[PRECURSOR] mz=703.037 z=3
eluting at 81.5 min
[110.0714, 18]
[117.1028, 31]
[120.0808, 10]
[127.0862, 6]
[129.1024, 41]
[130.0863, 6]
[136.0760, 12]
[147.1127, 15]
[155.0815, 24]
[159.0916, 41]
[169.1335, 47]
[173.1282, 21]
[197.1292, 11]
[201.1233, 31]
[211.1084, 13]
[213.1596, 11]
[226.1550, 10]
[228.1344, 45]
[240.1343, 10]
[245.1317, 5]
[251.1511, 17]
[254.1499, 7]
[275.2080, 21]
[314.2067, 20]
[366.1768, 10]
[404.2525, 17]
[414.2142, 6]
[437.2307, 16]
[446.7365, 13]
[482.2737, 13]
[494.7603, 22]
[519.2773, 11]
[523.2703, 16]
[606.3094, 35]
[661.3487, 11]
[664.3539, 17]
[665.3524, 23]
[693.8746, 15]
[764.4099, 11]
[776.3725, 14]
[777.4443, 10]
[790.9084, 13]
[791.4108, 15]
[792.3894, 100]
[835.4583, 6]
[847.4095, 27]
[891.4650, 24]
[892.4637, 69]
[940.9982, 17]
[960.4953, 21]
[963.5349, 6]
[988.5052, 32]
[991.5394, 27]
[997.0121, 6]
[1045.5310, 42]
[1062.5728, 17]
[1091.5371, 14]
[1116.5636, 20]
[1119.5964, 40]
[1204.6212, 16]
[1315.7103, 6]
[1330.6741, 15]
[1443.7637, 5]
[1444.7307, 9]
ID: VQWLHLDVAGPVWSDEKK, probability 99%
Mods: none; Formula: C98H147N25O27; Monoisotopic mass: 2106.0898 Da; Matched intensity: 71%; Measured neutral mass: 2106.089 Da; Residues the ladder does not order: V1-Q2
Annotation: 110.0714 -> imm. H; 127.0862 -> internal GP-CO; 129.1024 -> y1-H2O; 130.0863 -> y1-NH3; 147.1127 -> y1; 155.0815 -> internal GP; 159.0916 -> imm. W; 169.1335 -> internal PV-CO; 197.1292 -> internal PV; 211.1084 -> b2-NH3; 228.1344 -> b2; 251.1511 -> internal LH; 254.1499 -> internal GPV; 275.2080 -> y2; 366.1768 -> internal HLD; 404.2525 -> y3; 414.2142 -> b3; 437.2307 -> y7-H2O++; 446.7365 -> b7++; 494.7603 -> y8++; 519.2773 -> y4; 523.2703 -> y9++; 606.3094 -> y5; 664.3539 -> b5; 777.4443 -> b6; 790.9084 -> y14++; 791.4108 -> y14++ 13C; 792.3894 -> y6; 891.4650 -> y7; 892.4637 -> b7; 988.5052 -> y8; 991.5394 -> b8; 1045.5310 -> y9; 1062.5728 -> b9; 1116.5636 -> y10; 1119.5964 -> b10; 1315.7103 -> b12; 1330.6741 -> y12; 1443.7637 -> y13

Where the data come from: Source species: Solanum lycopersicum. Experimental condition: strain: Micro-Tom; material: stamens from 10 mm floral buds. enzyme=trypsin. The data come from Q Exactive.